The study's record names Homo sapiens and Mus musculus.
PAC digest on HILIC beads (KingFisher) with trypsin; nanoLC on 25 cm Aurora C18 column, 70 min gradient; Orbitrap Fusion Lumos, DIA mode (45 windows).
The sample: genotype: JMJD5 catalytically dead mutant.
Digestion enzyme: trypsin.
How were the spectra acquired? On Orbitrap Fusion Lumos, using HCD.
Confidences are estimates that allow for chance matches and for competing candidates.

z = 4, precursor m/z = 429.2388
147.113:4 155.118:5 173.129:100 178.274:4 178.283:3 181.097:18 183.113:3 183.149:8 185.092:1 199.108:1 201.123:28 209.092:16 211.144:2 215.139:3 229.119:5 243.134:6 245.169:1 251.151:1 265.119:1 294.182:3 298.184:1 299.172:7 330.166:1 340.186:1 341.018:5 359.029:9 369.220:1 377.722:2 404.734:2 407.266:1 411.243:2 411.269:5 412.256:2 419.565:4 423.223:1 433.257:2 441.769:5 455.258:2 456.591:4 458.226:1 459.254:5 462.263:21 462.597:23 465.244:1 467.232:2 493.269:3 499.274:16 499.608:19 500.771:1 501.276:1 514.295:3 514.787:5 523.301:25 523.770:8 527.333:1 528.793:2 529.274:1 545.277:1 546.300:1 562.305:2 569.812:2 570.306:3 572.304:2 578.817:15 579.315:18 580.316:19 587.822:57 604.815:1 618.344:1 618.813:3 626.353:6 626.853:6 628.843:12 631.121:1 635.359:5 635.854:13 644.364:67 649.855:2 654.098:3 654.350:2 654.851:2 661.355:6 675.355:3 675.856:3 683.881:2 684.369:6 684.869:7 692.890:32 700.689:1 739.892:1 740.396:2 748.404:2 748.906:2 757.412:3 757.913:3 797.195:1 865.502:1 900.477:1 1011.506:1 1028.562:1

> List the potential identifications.
TVEPLEYYRRFLK
Probability: 99%
Could also be: none found

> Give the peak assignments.
y1 147.113
a2 173.129
b2-H2O 183.113
int. PL-CO 183.149
b2 201.123
int. PL 211.144
int. LE-CO 215.139
int. VE 229.119
int. LE 243.134
b3 330.166
int. EPL 340.186
y3 407.266
y6-NH3++ 433.257
y6++ 441.769
y10+++ 462.263
y10+++ iso1 462.597
y7-NH3++ 514.787
y7++ 523.301
y8-H2O++ 578.817
y8-NH3++ 579.315
y8++ 587.822
y9-H2O++ 635.359
y9-NH3++ 635.854
y9++ 644.364
y10-H2O++ 683.881
y10++ 692.890
y11-H2O++ 748.404
y11-H2O++ iso1 748.906
y11++ 757.412
y11++ iso1 757.913
y6-NH3 865.502
y7-NH3 1028.562